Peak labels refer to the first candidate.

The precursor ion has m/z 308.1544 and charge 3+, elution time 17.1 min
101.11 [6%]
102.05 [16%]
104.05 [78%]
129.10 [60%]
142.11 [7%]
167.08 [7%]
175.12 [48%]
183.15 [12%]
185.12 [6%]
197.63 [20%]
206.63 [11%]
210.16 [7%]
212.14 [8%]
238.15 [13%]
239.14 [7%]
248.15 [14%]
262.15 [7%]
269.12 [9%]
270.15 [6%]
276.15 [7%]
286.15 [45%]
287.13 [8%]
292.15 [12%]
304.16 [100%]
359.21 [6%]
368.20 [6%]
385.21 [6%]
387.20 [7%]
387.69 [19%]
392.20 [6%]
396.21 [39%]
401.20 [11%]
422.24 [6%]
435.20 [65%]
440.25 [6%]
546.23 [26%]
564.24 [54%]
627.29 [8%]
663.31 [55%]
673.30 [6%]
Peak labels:
175.12 → y1
304.16 → y2
435.20 → y3
564.24 → y4
663.31 → y5
396.21 → y6^2
359.21 → b3
286.15 → y2-H2O
287.13 → y2-NH3
546.23 → y4-H2O
387.20 → y6-H2O^2
387.69 → y6-NH3^2
101.11 → imm K
102.05 → imm E
104.05 → imm M
Likeliest peptide: MKVEMER, 99%
PTMs: none
Theoretical neutral mass: 921.4412 Da
Matched intensity: 68%
Bonds covered: 6 of 6
Protein match: Hexokinase-2 (HK2, P52789)
Position in protein: 491-497
Species: Homo sapiens
Neutral mass: 921.441 Da
Stretches of unproven order: none

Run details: Taxon: Homo sapiens. Digestion was done with trypsin. Note that fragmentation was by HCD.